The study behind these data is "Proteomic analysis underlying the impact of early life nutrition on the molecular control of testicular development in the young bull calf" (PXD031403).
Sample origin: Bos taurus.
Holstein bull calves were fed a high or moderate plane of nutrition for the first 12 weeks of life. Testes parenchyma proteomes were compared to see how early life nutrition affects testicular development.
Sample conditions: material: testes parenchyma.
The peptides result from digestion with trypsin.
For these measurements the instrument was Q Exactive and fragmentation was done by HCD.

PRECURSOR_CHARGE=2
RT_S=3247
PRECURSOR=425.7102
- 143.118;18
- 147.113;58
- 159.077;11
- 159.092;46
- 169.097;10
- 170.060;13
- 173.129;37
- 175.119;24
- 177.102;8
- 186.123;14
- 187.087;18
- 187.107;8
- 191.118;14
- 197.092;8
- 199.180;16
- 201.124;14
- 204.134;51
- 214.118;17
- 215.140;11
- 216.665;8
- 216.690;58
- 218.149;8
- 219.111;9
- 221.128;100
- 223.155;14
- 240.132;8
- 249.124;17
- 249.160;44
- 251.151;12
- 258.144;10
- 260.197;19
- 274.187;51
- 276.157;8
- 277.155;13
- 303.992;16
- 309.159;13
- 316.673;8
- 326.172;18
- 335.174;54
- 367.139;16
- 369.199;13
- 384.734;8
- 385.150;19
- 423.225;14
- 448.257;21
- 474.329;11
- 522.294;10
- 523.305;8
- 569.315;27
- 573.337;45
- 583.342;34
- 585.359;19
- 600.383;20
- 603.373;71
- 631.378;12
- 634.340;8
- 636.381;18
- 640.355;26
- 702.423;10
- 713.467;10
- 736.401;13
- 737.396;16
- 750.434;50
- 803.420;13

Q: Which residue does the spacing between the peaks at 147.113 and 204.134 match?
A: The distance between the peaks is 57.021, which fits the residue mass of glycine (G), 57.021.

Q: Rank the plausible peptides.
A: ESWLMGK
Estimated probability: 0.99

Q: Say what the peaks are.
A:
ion	m/z
y1	147.113
y2	204.134
y3	335.174
y4	448.257
y5	634.340
y2-H2O	186.123
y2-NH3	187.107
y5-NH3^2	309.159
b3-H2O	385.150
Imm-W	159.092
Further peaks fit a co-eluting peptide: LSLGTYASLHGR (3+), giving y1 175.119, b2 201.124, y3 369.199, y5 569.315, y6 640.355, y7 803.420